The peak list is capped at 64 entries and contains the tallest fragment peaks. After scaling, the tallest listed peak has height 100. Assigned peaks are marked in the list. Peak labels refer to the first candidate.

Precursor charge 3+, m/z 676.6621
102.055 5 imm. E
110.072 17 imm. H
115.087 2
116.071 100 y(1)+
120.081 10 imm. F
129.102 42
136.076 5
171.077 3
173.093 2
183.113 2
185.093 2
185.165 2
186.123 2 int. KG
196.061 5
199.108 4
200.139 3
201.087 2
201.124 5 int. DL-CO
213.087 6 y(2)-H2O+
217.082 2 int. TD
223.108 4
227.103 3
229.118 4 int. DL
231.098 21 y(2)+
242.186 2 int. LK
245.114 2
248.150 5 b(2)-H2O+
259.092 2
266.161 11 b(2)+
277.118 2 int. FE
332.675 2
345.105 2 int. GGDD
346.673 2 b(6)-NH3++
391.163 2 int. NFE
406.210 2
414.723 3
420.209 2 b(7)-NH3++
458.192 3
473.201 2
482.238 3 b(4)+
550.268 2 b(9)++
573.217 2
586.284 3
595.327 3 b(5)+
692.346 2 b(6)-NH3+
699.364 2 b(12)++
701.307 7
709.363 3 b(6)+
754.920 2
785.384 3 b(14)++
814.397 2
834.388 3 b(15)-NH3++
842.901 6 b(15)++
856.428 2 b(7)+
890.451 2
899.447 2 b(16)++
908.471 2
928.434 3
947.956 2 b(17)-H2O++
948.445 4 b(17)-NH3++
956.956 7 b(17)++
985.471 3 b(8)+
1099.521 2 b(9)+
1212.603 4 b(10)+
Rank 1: HKTDLNFENLKGGDDLDP
Match probability: 0.98
Mods: none; Elemental formula: C87H134N24O32; Explained intensity: 68%; Bonds covered: 13 of 17; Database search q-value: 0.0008; Source protein: creatine kinase (C7ASM1); Protein positions: 106-123; Residues the ladder does not order: H1-K2, T3-D4, K11-G12, G13-D14

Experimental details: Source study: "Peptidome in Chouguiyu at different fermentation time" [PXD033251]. The sample was obtained from Siniperca chuatsi. Fish homogenised in 0.01 M HCl, ethanol precipitation of protein, desalting, lyophilisation, Oasis HLB and MCX cleanup; Easy-nLC 1200 C18 90 min gradient, Q Exactive HF-X positive mode, m/z 350-1500, data-dependent top-20 MS/MS. Recorded for this sample: material: fermented fish (Chouguiyu); treatment: spontaneous fermentation; time: 8 days fermentation; extract: peptide extract (0.01 M HCl, ethanol deproteinised). The experiment did not involve protease digestion of the sample. Fragmentation | HCD.